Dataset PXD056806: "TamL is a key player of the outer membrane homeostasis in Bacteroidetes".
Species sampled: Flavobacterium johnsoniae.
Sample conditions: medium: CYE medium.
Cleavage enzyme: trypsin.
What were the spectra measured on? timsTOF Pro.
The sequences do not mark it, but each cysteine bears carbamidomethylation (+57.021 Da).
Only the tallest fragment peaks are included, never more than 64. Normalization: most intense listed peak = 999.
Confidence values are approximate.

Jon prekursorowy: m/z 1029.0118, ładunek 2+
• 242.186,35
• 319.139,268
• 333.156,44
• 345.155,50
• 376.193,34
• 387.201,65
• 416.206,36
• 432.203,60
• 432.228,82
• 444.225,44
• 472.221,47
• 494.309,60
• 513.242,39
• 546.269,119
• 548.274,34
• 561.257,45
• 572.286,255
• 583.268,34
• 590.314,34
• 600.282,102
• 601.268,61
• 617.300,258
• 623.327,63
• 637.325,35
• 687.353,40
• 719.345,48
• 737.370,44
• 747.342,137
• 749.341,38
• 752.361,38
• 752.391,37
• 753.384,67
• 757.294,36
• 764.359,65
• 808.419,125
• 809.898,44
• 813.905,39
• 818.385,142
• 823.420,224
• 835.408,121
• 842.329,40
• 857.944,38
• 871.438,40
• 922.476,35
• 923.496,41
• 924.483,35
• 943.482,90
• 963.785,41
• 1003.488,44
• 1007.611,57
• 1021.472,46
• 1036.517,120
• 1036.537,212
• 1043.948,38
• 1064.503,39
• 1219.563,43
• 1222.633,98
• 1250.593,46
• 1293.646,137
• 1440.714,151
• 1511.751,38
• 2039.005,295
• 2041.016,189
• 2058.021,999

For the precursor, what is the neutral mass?
2056.009 Da, which is the difference m/z − 1.00728 multiplied by 2.

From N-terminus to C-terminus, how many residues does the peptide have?
19 residues long.

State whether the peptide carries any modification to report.
The answer is no.

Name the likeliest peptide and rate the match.
* GNFLGGAFAWNVAEESFLK - 99%

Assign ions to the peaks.
y(5)	623.327
y(6)	752.391
y(7)	823.420
y(8)	922.476
y(9)	1036.537
y(10)	1222.633
y(11)	1293.646
y(12)	1440.714
y(13)	1511.751
y(17)^2	943.482
b(3)	319.139
b(4)	432.228
b(6)	546.269
b(7)	617.300
b(8)	764.359
b(9)	835.408
b(10)	1021.472
y(2)-H2O	242.186
b(5)-NH3	472.221
b(7)-NH3	600.282
b(8)-NH3	747.342
b(9)-NH3	818.385
b(10)-H2O	1003.488
int. GGAF	333.156

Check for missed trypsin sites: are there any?
No missed sites.

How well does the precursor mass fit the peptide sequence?
Taking 1029.0100 as the calculated m/z, the error equals +1.8 ppm.

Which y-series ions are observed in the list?
y5, y6, y7, y8, y9, y10, y11, y12, y13 and y17.